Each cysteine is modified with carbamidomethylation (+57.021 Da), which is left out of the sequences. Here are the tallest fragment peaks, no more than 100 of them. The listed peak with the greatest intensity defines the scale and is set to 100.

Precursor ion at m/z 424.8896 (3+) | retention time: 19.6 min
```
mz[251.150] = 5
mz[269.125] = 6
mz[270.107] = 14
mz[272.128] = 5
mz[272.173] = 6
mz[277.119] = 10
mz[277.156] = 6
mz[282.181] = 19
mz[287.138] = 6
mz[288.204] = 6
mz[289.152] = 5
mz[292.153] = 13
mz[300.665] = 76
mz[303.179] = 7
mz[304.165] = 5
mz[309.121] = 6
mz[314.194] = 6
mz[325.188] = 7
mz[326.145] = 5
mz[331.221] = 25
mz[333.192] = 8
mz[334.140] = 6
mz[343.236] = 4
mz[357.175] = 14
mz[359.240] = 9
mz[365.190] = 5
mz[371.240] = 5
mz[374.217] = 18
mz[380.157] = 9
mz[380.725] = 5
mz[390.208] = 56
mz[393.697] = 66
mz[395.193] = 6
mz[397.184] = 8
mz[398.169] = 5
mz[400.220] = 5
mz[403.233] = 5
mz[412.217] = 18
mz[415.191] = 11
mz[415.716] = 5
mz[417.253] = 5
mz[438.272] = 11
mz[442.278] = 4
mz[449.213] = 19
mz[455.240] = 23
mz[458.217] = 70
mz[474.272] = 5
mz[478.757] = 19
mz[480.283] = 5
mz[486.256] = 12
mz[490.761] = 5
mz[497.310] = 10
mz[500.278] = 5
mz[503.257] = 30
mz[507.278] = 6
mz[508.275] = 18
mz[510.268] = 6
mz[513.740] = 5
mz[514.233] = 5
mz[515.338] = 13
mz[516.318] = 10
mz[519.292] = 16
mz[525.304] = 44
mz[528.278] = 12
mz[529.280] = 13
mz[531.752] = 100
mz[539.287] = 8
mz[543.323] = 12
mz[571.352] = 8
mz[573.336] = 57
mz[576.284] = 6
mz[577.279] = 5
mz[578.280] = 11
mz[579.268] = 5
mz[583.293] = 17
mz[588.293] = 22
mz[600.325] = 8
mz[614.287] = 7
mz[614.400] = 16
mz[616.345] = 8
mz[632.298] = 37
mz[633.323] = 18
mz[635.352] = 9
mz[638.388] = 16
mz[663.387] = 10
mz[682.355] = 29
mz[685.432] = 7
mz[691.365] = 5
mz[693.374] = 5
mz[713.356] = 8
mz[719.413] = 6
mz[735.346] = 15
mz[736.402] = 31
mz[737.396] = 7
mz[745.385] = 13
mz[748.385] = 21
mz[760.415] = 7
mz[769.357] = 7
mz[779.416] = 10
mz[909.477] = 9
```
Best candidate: QGASAILEEAQR
Confidence in the match: probable
Next best: nothing close
Modified residues: none
Molecular formula: C52H89N17O20
Precursor error: -0.0 ppm
Cleavages seen: 6 of 11
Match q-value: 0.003
From protein: Flagellar assembly protein FliH (MXAN_2441, Q1D9L2)
Protein positions: 41-52
Organism: Myxococcus xanthus
Precursor neutral mass: 1271.647 Da
Fragment matches: y(5) (632.30), y(4) (503.26), y(3) (374.22), y(6) (745.39), b(6) (528.28), b(5) (415.19), b(5)-H2O (397.18), y(2) (303.18), y(5)-H2O (614.29), b(6)-H2O (510.27), b(5)-NH3 (398.17), b(4)-H2O (326.15)
Likely co-fragmented peptide: DKPAILFEGEPGDRR (4+), giving y(2) (331.22), b(4) (412.22), b(5) (525.30), y(5) (600.33), b(6) (638.39)

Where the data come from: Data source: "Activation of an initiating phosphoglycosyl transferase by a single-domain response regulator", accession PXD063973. Biological source: Myxococcus xanthus DK 1622. Cells grown exponentially in 1% CTT broth; whole-cell SLS lysis, trypsin digest and DIA, or biotin labelling, streptavidin pull-down and on-bead digest with DDA; nanoLC C18, Orbitrap Exploris 480, HCD. Sample conditions: strain: DK1622 background; material: cells. Digestion: trypsin. Fragment spectra were generated by HCD and measured on Orbitrap Exploris 480.